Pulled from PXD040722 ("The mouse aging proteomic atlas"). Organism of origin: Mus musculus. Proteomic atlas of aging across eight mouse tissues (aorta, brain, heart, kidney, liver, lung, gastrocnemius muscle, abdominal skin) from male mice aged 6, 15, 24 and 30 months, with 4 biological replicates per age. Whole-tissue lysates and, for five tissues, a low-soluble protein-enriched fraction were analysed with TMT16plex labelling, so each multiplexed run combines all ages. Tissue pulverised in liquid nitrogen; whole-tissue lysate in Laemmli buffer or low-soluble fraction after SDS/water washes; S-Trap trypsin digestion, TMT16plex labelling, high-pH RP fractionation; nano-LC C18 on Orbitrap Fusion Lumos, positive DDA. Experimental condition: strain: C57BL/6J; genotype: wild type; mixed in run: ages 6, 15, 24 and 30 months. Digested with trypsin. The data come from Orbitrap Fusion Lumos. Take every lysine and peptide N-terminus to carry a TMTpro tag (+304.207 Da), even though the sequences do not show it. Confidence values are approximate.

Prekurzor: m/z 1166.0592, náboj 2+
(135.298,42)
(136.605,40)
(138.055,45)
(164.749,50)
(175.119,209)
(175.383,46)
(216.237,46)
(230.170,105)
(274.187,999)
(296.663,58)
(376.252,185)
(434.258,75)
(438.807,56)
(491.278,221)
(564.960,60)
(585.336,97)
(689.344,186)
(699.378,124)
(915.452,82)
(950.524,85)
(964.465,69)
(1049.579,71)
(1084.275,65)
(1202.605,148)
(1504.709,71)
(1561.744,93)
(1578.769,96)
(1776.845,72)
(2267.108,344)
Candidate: ADM[Oxidation]DQFTSSISENPVDVR
Chance of being right: 99%
Runners-up: none
Molecular formula: C91[13C]7H156N24[15N]2O37S; Monoisotopic mass: 2330.1021 Da; Error: +0.8 ppm; Explained intensity: 67%; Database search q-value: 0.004; Neutral mass: 2330.104 Da
Annotation:
- 175.119: y1
- 274.187: y2
- 376.252: b1
- 491.278: b2
- 585.336: y5
- 689.344: b4-CH4SO
- 699.378: y6
- 915.452: y8
- 964.465: b6-CH4SO
- 1202.605: y11
- 1561.744: y14-NH3
- 1578.769: y14
- 1776.845: y16-CH4SO